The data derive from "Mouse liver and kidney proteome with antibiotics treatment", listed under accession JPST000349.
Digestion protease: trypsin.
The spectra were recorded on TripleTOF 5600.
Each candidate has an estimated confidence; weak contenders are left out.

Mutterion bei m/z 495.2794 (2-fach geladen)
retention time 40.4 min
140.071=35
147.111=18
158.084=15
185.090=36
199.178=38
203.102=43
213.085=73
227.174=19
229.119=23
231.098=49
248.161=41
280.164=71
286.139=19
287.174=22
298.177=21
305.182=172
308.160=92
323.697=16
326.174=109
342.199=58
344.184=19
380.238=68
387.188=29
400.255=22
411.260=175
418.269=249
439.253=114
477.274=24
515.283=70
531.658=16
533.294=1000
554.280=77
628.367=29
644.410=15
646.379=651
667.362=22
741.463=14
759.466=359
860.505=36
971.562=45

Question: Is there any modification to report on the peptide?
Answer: None.

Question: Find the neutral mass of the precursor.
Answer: (m/z − 1.00728) × 2 = 988.544 Da.

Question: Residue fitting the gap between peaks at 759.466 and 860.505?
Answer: The step is 101.039; threonine (T) has residue mass 101.048 and matches it.

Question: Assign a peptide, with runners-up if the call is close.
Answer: ETLIDLGTK
Conf.: almost certain
Next best: -

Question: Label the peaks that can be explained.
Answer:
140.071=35 [n/a]
147.111=18 [y1]
158.084=15 [n/a]
185.090=36 [n/a]
199.178=38 [n/a]
203.102=43 [a2]
213.085=73 [b2-H2O]
227.174=19 [internal-LI]
229.119=23 [internal-ID]
231.098=49 [b2]
248.161=41 [y2]
280.164=71 [n/a]
286.139=19 [internal-DLG]
287.174=22 [y3-H2O]
298.177=21 [n/a]
305.182=172 [y3]
308.160=92 [n/a]
323.697=16 [y6^2+]
326.174=109 [b3-H2O]
342.199=58 [n/a]
344.184=19 [b3]
380.238=68 [y7^2+]
387.188=29 [internal-DLGT]
400.255=22 [y4-H2O]
411.260=175 [n/a]
418.269=249 [y4]
439.253=114 [b4-H2O]
477.274=24 [n/a]
515.283=70 [y5-H2O]
531.658=16 [n/a]
533.294=1000 [y5]
554.280=77 [b5-H2O]
628.367=29 [y6-H2O]
644.410=15 [n/a]
646.379=651 [y6]
667.362=22 [b6-H2O]
741.463=14 [y7-H2O]
759.466=359 [y7]
860.505=36 [y8]
971.562=45 [n/a]

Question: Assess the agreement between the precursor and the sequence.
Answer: Error in ppm: +0.2 (calculated m/z 495.2793).

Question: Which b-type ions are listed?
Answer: b2 and b3.

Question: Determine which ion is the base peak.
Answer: The peak at m/z 533.294 is y5: the last 5 residues (DLGTK), charge 1+.